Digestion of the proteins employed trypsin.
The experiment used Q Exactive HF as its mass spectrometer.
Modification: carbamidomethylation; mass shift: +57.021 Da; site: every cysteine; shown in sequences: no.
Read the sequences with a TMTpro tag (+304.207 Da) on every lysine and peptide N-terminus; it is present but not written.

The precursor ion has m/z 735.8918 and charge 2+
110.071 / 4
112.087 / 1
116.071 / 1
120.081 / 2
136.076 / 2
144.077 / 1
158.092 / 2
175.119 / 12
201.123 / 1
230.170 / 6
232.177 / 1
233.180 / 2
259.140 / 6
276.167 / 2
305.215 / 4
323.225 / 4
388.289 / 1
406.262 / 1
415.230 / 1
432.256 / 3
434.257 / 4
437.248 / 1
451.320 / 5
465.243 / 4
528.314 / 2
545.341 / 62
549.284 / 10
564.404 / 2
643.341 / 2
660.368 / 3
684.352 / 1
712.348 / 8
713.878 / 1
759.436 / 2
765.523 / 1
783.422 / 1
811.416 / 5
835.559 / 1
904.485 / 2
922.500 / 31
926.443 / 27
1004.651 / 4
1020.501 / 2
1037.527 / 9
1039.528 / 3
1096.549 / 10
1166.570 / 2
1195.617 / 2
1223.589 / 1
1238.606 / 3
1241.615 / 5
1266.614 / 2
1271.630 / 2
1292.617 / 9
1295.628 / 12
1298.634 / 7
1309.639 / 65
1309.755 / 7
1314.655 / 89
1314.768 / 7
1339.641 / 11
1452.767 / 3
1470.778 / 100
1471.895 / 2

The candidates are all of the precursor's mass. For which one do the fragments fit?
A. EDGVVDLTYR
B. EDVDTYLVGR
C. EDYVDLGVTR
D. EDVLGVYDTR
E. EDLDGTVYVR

C fits best.

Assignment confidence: 99%
Fragment ions: 175.119 (y1), 276.167 (y2), 432.256 (y4), 545.341 (y5), 660.368 (y6), 759.436 (y7), 922.500 (y8), 1037.527 (y9), 434.257 (b1), 549.284 (b2), 712.348 (b3), 811.416 (b4), 926.443 (b5), 1039.528 (b6), 1096.549 (b7), 1195.617 (b8), 158.092 (y1-NH3), 259.140 (y2-NH3), 415.230 (y4-NH3), 528.314 (y5-NH3), 643.341 (y6-NH3), 904.485 (y8-H2O), 1020.501 (y9-NH3), 406.262 (a1), 684.352 (a3), 783.422 (a4), 1470.778 (parent), 112.087 (R-NH3 immonium), 136.076 (Y immonium), 305.215 (intact tag)